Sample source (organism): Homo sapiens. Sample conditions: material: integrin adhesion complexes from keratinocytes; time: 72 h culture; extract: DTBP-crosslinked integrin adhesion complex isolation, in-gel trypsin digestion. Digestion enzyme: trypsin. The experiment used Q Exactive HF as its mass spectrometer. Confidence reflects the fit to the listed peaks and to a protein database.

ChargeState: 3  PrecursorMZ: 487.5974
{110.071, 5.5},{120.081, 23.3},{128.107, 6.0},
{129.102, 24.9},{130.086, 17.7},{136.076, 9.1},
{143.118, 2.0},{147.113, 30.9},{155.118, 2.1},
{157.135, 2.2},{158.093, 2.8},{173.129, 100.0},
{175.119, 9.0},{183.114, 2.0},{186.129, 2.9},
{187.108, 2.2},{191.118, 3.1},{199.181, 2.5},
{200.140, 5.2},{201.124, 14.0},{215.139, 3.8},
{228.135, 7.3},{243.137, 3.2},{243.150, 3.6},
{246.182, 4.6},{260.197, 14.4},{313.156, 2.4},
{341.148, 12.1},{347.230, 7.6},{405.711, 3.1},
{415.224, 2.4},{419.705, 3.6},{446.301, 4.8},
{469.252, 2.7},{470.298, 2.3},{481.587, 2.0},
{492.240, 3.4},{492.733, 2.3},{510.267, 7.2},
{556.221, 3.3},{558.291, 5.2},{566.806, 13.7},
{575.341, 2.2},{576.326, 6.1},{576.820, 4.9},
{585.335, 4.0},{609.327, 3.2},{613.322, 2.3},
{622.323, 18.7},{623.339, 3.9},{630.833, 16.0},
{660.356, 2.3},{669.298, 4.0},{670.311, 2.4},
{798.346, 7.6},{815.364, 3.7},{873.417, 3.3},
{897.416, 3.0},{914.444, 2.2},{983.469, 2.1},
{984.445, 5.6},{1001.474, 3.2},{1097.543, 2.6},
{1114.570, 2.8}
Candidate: GWQATTAGLDLSLK (high)
Precursor mass error: +2.2 ppm; Share of listed intensity explained: 22%; Backbone bonds with an ion: 5 of 13; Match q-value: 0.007; Protein match: Scavenger receptor class A member 3 (SCARA3, Q6AZY7); Location: 194-207; Protein's organism: Homo sapiens
Fragment annotation:
y1-H2O 129.10
y1-NH3 130.09
y1 147.11
y2 260.20
y3 347.23
y5 575.34
b10-H2O 983.47
b10-NH3 984.45
b10 1001.47